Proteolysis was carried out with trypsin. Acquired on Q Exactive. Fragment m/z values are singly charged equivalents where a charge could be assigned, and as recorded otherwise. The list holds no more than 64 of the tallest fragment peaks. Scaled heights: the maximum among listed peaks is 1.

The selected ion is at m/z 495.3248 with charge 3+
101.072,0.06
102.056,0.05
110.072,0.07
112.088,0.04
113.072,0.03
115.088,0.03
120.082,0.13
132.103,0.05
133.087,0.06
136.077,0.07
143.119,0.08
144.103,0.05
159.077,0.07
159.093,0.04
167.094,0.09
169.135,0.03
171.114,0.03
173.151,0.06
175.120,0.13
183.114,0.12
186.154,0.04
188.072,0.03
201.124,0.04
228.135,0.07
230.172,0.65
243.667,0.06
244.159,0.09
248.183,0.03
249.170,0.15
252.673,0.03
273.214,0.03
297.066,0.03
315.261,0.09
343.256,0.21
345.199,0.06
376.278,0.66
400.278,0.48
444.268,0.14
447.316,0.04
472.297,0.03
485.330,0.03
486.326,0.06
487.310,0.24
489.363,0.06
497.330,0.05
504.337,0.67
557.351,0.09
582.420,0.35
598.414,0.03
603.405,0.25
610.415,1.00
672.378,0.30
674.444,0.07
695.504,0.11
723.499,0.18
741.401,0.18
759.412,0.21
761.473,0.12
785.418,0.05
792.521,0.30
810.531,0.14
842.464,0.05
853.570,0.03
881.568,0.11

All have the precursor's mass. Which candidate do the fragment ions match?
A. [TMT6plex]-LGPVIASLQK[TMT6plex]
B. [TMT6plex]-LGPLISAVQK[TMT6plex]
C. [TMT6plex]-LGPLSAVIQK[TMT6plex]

Which one? B, [TMT6plex]-LGPLISAVQK[TMT6plex].

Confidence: confident, 99%
Fragment annotation:
imm(Q)	101.072
int(AV-CO)	143.119
int(SA)	159.077
int(AV)	171.114
int(IS-H2O)	183.114
int(IS)	201.124
int(VQ)	228.135
cleaved tag	230.172
y2-NH3++	244.159
y2++	252.673
a1	315.261
b1	343.256
y1	376.278
b2	400.278
y2-H2O	486.326
y2-NH3	487.310
b3	497.330
y2	504.337
a4	582.420
y3	603.405
b4	610.415
y4	674.444
a5	695.504
b5	723.499
y5	761.473
b6-H2O	792.521
b6	810.531
a7	853.570
b7	881.568